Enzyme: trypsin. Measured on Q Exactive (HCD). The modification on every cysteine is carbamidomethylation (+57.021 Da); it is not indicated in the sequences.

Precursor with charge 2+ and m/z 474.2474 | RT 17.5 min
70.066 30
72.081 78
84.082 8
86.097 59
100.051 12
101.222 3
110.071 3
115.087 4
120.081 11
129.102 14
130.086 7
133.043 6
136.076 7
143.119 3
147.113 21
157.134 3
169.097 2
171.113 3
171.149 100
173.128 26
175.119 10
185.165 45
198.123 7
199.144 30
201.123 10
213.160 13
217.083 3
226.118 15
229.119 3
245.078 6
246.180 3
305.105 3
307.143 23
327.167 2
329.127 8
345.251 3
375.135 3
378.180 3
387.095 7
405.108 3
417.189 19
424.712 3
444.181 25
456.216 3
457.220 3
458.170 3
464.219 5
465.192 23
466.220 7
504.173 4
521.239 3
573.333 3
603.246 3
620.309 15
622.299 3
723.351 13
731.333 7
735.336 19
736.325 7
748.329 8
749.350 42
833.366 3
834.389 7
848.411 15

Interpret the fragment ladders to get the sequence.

For precursor m/z 474.2474 and charge 2+: neutral mass 946.480 Da.

y ions, from the C-terminus, starting at water plus a proton (19.018):
y1 147.113: +128.095 = K
y2 246.180: +99.067 = V
y3 345.251: +99.071 = V
y5 620.309: +275.058 = a gap consistent with C(+57.02) + D
y6 749.350: +129.041 = E
y7 848.411: +99.061 = V
Subtracting the last y ion from MH+: 99.08 = V

b ladder (N-terminus first), start = proton (1.007):
b2 199.144: +198.137 = possibly V + V
b ion 603.246: +404.102 = a gap, left open
Gap from the last b ion to MH+ - H2O: 326.23 = a gap, left open

These steps get as far as VVE[gap 275.058]VVK, leaving the gaps open.

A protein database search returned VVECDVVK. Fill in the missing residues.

- C[Carbamidomethyl]D: calculated 275.058, observed 275.058
Its calculated mass is 946.479 Da, and the precursor gives 946.480.

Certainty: 99%
Annotation: 171.149 a2 | 72.081 imm(V) | 749.350 y6 | 199.144 b2 | 147.113 y1 | 848.411 y7 | 620.309 y5 | 129.102 y1-H2O | 84.082 imm(K-NH3) | 731.333 y6-H2O | 387.095 int ECD-H2O | 130.086 y1-NH3 | 133.043 imm(C(cam)) | 504.173 int VECD | 603.246 b5 | 405.108 int ECD | 246.180 y2 | 424.712 y7 2+ | 345.251 y3 | 375.135 int CDV